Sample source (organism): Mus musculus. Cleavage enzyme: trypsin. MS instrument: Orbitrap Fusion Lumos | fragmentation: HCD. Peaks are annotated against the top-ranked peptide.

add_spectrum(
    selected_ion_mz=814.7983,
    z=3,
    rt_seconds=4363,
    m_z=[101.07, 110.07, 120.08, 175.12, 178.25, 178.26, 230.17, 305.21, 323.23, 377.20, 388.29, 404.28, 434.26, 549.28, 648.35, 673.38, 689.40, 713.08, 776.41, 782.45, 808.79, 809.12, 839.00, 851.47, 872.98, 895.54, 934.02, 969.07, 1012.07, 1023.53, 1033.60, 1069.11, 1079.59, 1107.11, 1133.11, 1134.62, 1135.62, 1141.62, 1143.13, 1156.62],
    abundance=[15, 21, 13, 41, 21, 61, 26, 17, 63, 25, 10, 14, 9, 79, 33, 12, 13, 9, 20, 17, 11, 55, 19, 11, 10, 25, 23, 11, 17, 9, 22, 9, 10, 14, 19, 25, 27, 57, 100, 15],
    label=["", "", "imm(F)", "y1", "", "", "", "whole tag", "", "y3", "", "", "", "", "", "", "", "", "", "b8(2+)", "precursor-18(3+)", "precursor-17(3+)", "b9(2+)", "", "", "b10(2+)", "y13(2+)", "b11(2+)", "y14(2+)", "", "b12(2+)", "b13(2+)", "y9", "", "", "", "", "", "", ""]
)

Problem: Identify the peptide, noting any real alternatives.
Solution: [TMTpro]-DRPK[TMTpro]EESLLLFEAMR
Certainty: 0.99
Alternatives: none found

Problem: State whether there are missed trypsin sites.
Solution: The enzyme failed to cut after K4, giving a count of 1.

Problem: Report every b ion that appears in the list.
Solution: b8, b9, b10, b11, b12 and b13.

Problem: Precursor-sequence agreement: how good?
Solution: The calculated m/z is 814.7939, so the error is +5.4 ppm.